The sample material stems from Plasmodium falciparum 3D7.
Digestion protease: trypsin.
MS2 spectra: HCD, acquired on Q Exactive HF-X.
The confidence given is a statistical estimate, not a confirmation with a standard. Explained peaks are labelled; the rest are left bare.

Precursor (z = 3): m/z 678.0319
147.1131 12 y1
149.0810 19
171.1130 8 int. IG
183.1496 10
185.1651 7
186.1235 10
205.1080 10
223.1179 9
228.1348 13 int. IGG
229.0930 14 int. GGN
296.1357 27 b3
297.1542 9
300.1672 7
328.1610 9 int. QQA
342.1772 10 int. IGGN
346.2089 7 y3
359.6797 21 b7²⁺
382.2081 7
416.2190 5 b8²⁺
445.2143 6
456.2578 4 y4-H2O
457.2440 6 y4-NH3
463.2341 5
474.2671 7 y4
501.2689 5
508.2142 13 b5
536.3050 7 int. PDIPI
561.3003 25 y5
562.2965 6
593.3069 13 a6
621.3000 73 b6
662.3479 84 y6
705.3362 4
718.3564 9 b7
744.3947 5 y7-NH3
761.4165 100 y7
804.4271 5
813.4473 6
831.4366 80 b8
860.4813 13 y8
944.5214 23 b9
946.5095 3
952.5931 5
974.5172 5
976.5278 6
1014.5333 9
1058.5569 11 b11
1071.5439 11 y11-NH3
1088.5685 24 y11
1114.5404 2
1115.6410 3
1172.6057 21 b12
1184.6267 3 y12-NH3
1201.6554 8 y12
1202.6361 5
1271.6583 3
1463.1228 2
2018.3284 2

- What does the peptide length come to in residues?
  20 amino acid residues.

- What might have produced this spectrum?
  SAHPDIPIIGGNVVTSQQAK
Confidence: 99%

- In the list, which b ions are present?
  b3, b5, b6, b7, b8, b9, b11 and b12.

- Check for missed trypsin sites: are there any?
  None were missed.

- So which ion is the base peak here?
  Assignment for m/z 761.4165: y7, i.e. the last 7 residues (VTSQQAK), charge 1+.

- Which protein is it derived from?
  Inosine-5'-monophosphate dehydrogenase (PF3D7_0920800, Q8I2U5), residues 275 to 294.